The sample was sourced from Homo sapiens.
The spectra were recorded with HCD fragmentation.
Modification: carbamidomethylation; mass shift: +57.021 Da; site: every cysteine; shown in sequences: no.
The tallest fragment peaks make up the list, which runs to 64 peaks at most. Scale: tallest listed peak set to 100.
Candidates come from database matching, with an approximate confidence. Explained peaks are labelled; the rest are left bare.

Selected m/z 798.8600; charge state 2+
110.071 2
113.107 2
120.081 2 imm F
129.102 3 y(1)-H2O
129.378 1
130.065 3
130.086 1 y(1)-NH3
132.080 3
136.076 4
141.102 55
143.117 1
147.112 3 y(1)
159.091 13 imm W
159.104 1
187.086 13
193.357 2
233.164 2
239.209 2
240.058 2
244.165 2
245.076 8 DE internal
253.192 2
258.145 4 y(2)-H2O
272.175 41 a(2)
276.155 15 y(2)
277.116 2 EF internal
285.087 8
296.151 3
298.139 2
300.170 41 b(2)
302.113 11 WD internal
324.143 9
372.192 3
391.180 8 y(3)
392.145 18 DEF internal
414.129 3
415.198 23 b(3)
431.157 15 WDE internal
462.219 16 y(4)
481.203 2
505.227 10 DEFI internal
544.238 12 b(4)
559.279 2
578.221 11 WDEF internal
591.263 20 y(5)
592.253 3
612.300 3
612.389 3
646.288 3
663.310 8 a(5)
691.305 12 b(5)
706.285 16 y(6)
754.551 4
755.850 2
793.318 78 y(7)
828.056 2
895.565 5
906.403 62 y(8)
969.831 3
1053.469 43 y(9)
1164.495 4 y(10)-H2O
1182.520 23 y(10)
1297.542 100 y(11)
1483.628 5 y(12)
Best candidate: IWDEFISDEADEK
How sure: almost certain, 99%
Elemental formula: C71H101N15O27; Monoisotopic mass: 1595.6991 Da; Precursor error: +4.0 ppm; Intensity explained: 80%; Bond coverage: 12 of 12; Order not fixed by the main ion series: none